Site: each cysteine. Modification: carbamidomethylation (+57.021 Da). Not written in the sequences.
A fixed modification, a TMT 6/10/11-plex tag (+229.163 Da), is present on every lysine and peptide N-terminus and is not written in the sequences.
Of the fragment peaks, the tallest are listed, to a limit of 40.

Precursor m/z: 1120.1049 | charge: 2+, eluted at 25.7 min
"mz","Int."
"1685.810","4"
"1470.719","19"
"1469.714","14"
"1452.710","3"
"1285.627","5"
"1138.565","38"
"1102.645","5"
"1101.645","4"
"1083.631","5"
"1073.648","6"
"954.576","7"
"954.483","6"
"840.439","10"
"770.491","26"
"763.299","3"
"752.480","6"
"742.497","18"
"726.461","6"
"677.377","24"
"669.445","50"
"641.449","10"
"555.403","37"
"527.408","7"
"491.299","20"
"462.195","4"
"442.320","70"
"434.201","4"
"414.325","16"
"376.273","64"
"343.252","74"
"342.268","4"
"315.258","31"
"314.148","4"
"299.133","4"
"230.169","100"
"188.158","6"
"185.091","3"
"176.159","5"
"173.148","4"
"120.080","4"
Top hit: LVLNTPSFPSNYWDK, near certain, 99%
PTMs: only the fixed ones; Formula: C100[13C]8H161N21[15N]2O28; Theoretical neutral mass: 2238.2090 Da; Precursor error: -6.2 ppm; Intensity explained: 95%; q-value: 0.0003; Order not shown by the fragments: P6-S7, P9-S10
Annotation: 376.273 y1 | 491.299 y2 | 677.377 y3 | 840.439 y4 | 954.483 y5 | 1138.565 y7 | 1285.627 y8 | 1469.714 y10 | 343.252 b1 | 442.320 b2 | 555.403 b3 | 669.445 b4 | 770.491 b5 | 954.576 b7 | 1101.645 b8 | 752.480 b5-H2O | 1083.631 b8-H2O | 315.258 a1 | 414.325 a2 | 527.408 a3 | 641.449 a4 | 742.497 a5 | 1073.648 a8 | 185.091 PS internal | 299.133 PSN internal | 462.195 PSNY internal | 763.299 PSNYWD internal | 120.080 imm. F | 230.169 tag ion | 1102.645 b8 13C | 1470.719 y10 13C

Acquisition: Digestion: trypsin. These are HCD spectra.